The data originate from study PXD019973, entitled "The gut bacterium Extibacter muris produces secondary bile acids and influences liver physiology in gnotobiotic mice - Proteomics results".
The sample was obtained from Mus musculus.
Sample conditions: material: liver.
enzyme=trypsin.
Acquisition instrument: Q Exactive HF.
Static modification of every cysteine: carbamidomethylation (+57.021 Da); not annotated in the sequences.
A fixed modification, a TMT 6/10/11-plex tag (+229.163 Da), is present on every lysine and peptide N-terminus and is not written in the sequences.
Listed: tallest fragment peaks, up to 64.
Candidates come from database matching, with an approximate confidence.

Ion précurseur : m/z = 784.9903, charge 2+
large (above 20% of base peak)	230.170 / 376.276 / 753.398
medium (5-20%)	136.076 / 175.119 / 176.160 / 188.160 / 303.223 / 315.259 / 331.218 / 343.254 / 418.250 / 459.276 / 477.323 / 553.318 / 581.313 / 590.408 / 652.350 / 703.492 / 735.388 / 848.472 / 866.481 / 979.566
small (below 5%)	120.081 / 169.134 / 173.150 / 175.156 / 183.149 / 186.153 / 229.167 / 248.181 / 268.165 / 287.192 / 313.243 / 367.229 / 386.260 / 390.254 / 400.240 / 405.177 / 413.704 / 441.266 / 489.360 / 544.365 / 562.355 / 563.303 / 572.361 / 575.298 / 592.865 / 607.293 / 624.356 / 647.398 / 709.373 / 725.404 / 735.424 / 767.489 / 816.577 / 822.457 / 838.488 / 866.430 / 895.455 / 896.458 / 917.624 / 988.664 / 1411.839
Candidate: TSYATIILTK, 0.99
Modified residues: only the fixed ones | Formula: C67[13C]8H127N13[15N]2O20 | Calculated mass: 1567.9591 Da | Precursor error: +4.4 ppm | Share of listed intensity explained: 70% | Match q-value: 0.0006 | Source protein: Microsomal glutathione S-transferase 1 (Mgst1, Q91VS7) | Residues: 17-26 | Precursor neutral mass: 1567.966 Da | Termini: one end was not made by the enzyme
What each peak is:
230.170 → whole tag
376.276 → y1
753.398 → b5
652.350 → b4
590.408 → y3
866.481 → b6
581.313 → b3
331.218 → b1
477.323 → y2
418.250 → b2
979.566 → b7
553.318 → a3
303.223 → a1
703.492 → y4
735.388 → b5-H2O
136.076 → Y immonium
848.472 → b6-H2O
390.254 → a2
624.356 → a4
816.577 → y5
725.404 → a5
917.624 → y6
838.488 → a6
563.303 → b3-H2O
400.240 → b2-H2O
988.664 → y7